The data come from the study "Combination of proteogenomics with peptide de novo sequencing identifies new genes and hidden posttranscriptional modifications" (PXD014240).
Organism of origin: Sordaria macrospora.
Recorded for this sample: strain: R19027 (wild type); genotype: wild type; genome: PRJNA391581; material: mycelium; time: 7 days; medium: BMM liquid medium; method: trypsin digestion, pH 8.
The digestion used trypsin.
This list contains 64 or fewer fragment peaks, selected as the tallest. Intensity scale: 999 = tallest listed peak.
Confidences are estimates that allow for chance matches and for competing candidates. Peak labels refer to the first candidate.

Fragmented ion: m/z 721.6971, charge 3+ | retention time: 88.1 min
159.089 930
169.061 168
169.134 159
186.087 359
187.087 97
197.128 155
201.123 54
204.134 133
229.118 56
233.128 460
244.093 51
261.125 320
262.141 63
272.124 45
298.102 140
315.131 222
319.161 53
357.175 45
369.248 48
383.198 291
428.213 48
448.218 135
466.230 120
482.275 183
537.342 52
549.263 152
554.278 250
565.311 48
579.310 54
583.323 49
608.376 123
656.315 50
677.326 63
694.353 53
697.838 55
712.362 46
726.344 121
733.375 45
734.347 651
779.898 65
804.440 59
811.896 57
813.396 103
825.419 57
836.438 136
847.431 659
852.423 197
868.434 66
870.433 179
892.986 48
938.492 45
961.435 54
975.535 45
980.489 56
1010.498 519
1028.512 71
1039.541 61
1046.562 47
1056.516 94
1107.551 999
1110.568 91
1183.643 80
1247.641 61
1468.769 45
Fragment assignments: 169.061: b2-NH3 | 186.087: b2 | 204.134: y2 | 298.102: b3-NH3 | 315.131: b3 | 319.161: y3 | 357.175: NEL internal | 428.213: b4 | 448.218: y4-H2O | 466.230: y4 | 579.310: y5 | 656.315: b6 | 697.838: y12^2+ | 726.344: y6 | 779.898: y14-CH4SO^2+ | 811.896: y14^2+ | 825.419: y7 | 836.438: y15-CH4SO^2+ | 868.434: y15^2+ | 938.492: y8 | 980.489: b17^2+ | 1039.541: y9 | 1110.568: y10 | 1183.643: y11-CH4SO | 1247.641: y11
Suggested sequence: ANELLDIM[Oxidation]HATLVM[Oxidation]LFDGK
Conf.: confident, 99%
Alternative assignments: none
Molecular formula: C95H155N23O30S2
Theoretical neutral mass: 2162.0752 Da
Mass error: -2.6 ppm
Backbone bonds with an ion: 16 of 18
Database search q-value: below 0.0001
Protein: S-adenosyl-L-methionine-dependent methyltransferase (SMACR_09155, A0A8S8ZG61)
Residues: 106-124
Taxon: Sordaria macrospora
Another precursor seems to contribute: PVWVTETGWPYIGQTWDK/3 at m/z 721.69, with 197.128: b2 | 262.141: y2 | 482.275: b4 | 549.263: y4 | 583.323: b5 | 677.326: y5 | 712.362: b6 | 734.347: y6 | 847.431: y7 | 870.433: b8 | 1056.516: b9